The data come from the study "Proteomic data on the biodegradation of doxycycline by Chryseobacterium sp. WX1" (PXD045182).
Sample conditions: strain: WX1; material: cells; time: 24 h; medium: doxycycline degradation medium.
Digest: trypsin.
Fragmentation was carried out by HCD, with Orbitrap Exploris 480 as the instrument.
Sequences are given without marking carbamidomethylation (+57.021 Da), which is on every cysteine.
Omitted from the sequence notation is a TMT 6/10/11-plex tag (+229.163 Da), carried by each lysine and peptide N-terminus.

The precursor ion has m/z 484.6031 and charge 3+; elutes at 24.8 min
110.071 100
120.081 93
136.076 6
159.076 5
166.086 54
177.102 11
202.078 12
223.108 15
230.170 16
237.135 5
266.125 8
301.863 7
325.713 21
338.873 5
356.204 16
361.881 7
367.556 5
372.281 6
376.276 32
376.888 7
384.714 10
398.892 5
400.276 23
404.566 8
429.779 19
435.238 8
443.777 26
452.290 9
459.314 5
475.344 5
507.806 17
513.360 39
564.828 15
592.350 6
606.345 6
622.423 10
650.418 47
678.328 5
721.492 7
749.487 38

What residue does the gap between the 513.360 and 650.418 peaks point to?
The gap equals 137.058 and corresponds to histidine (H), which has a residue mass of 137.059.

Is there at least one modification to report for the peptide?
No.

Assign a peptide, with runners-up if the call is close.
1. GLLHVHQNTGF - 0.99

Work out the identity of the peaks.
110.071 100 imm(H)
120.081 93 imm(F)
136.076 6 unassigned
159.076 5 internal-TG
166.086 54 y1
177.102 11 unassigned
202.078 12 unassigned
223.108 15 y2
230.170 16 whole tag
237.135 5 internal-HV
266.125 8 internal-HQ
301.863 7 unassigned
325.713 21 b4^2
338.873 5 unassigned
356.204 16 unassigned
361.881 7 unassigned
367.556 5 unassigned
372.281 6 a2
376.276 32 unassigned
376.888 7 unassigned
384.714 10 unassigned
398.892 5 unassigned
400.276 23 b2
404.566 8 unassigned
429.779 19 unassigned
435.238 8 unassigned
443.777 26 b6^2
452.290 9 unassigned
459.314 5 unassigned
475.344 5 unassigned
507.806 17 b7^2
513.360 39 b3
564.828 15 b8^2
592.350 6 unassigned
606.345 6 b9-H2O^2
622.423 10 a4
650.418 47 b4
678.328 5 unassigned
721.492 7 a5
749.487 38 b5

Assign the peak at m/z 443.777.
m/z 443.777 represents b6^2, namely the first 6 residues (GLLHVH), charge 2+.